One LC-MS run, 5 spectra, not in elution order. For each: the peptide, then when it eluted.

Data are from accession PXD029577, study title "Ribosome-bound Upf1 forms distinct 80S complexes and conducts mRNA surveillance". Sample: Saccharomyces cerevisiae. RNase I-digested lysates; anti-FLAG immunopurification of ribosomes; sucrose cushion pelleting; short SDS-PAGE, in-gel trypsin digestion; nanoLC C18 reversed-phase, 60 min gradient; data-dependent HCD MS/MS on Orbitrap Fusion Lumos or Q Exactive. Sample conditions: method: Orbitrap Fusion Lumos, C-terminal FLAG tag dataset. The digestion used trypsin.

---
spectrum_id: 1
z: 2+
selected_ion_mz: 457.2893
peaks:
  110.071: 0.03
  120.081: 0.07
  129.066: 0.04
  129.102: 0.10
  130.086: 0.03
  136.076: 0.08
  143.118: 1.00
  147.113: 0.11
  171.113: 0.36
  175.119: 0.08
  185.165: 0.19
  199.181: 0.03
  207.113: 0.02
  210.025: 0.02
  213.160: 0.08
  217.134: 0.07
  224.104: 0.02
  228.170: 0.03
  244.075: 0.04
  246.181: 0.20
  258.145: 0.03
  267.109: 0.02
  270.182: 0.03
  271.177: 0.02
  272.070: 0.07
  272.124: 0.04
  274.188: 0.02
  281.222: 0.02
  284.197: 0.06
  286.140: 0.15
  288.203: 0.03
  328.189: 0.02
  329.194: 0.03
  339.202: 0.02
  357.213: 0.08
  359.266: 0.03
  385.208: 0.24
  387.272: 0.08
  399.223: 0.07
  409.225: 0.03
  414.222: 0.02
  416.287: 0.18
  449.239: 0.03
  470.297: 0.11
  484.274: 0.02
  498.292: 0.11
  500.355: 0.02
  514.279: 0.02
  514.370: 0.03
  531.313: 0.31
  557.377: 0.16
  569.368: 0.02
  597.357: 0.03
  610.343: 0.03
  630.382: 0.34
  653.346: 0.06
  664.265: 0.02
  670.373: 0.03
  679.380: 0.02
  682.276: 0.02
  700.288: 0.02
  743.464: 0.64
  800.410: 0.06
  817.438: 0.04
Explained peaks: 147.113 y1 | 246.181 y2 | 359.266 y3 | 416.287 y4 | 531.313 y5 | 630.382 y6 | 743.464 y7 | 171.113 b2 | 284.197 b3 | 498.292 b5 | 129.102 y1-H2O | 130.086 y1-NH3 | 228.170 y2-H2O | 143.118 a2 | 470.297 a5 | 185.165 int. VL-CO | 213.160 int. VL | 270.182 int. GIV | 272.124 int. VDG | 286.140 int. DGI | 328.189 int. LVD | 385.208 int. LVDG
Peptide: AVLVDGIVK
Probability: 99%
Probable second peptide in the scan: EHSTSTGIGLVLR/3 at m/z 457.25, with 175.119 y1 | 267.109 b2 | 288.203 y2 | 387.272 y3 | 500.355 y4 | 557.377 y5 | 700.288 b7
Elution time: 32.9 minutes

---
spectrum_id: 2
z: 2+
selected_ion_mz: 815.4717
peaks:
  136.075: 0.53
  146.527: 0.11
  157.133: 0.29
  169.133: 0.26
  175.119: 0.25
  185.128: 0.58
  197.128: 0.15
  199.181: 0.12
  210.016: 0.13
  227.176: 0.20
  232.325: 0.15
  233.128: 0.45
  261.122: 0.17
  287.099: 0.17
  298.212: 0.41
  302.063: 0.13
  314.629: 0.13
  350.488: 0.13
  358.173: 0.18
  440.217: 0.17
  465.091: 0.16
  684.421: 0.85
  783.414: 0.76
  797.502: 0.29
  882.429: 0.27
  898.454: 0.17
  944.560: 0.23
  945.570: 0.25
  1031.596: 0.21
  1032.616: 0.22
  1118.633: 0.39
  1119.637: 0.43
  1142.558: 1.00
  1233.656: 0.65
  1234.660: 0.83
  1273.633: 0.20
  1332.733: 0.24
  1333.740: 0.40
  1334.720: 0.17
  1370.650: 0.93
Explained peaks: 175.119 y1 | 684.421 y5 | 797.502 y6 | 944.560 y7 | 1031.596 y8 | 1118.633 y9 | 1233.656 y10 | 1332.733 y11 | 185.128 b2 | 298.212 b3 | 157.133 a2 | 945.570 y7 13C | 1119.637 y9 13C | 1234.660 y10 13C
Peptide: ALLVDSSFIPLWIR
Probability: 99%
Elution time: 62.5 minutes

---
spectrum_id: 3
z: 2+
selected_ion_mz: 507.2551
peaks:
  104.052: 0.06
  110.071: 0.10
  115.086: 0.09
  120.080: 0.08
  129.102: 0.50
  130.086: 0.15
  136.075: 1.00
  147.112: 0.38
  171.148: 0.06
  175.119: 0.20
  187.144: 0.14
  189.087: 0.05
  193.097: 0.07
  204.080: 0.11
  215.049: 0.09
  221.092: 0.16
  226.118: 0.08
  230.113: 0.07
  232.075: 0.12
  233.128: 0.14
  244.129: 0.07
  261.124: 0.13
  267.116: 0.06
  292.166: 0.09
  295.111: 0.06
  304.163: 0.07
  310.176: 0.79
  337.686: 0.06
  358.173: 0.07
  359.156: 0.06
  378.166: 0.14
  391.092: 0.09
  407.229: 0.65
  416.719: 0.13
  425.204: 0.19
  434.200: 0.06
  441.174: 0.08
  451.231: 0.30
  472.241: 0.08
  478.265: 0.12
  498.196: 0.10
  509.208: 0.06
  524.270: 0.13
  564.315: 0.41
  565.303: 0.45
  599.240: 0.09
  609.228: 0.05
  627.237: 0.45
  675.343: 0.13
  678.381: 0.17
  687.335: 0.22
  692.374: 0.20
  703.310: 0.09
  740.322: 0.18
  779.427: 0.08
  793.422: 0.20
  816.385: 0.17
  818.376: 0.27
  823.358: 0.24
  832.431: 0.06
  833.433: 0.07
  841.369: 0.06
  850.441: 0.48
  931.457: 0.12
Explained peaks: 175.119 y1 | 304.163 y2 | 451.231 y3 | 564.315 y4 | 692.374 y5 | 793.422 y6 | 850.441 y7 | 221.092 b2 | 434.200 y3-NH3 | 675.343 y5-NH3 | 337.686 y5-H2O++ | 832.431 y7-H2O | 416.719 y7-H2O++ | 193.097 a2 | 120.080 imm(F) | 136.075 imm(Y)
Peptide: YGTQIFER
Probability: 99%
Elution time: 29.5 minutes

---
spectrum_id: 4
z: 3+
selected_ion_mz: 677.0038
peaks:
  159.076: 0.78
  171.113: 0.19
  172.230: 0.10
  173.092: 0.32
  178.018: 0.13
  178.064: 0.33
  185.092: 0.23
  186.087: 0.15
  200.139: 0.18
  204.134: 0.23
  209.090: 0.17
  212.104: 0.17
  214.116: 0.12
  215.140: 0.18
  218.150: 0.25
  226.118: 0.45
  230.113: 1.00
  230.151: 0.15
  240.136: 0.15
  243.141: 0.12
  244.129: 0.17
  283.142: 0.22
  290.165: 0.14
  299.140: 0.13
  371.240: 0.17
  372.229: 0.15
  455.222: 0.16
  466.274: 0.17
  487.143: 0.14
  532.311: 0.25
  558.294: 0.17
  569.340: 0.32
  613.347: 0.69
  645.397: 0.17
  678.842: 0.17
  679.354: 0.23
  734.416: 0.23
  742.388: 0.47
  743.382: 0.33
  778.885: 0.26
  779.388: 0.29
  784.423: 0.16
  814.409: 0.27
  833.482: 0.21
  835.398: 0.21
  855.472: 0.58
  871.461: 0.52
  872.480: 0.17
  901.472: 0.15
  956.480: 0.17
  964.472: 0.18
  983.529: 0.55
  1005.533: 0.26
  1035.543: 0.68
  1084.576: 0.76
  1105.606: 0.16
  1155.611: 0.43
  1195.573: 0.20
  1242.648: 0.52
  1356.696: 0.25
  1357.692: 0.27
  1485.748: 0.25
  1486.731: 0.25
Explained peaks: 466.274 y3 | 613.347 y4 | 742.388 y5 | 855.472 y6 | 983.529 y7 | 1084.576 y8 | 1155.611 y9 | 1242.648 y10 | 1356.696 y11 | 678.842 y11++ | 1485.748 y12 | 743.382 y12++ | 778.885 y13++ | 814.409 y14++ | 964.472 y18++ | 159.076 b2 | 230.113 b3 | 212.104 b3-H2O | 283.142 b4-H2O | 455.222 b6-H2O | 173.092 int. AT | 226.118 int. AAT-H2O | 244.129 int. AAT | 779.388 y13++ 13C | 1357.692 y11 13C
Peptide: TGAATAAENSATQLEFYRK
Probability: 99%
Elution time: 32.9 minutes

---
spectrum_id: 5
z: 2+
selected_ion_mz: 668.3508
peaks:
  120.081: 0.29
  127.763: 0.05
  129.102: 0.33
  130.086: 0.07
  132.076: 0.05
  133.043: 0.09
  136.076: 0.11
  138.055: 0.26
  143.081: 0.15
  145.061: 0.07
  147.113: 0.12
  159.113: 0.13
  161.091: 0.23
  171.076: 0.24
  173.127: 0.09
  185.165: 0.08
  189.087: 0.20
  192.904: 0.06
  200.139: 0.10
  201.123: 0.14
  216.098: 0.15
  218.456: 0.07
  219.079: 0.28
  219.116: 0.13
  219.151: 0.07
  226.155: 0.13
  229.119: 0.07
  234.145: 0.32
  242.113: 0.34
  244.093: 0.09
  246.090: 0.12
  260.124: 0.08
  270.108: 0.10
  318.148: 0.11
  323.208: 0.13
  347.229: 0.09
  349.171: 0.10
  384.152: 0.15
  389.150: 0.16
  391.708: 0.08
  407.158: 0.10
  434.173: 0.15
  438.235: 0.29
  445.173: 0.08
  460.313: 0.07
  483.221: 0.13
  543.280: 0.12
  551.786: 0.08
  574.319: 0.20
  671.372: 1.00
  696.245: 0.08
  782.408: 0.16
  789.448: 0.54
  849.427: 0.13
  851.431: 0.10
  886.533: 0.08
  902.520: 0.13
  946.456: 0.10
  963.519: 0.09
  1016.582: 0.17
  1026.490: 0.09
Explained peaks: 147.113 y1 | 347.229 y3 | 460.313 y4 | 789.448 y7 | 902.520 y8 | 1016.582 y9 | 189.087 b2 | 434.173 b4 | 129.102 y1-H2O | 130.086 y1-NH3 | 171.076 b2-H2O | 161.091 a2
Peptide: TSMNISQNITVK
Probability: 99%
Elution time: 30.5 minutes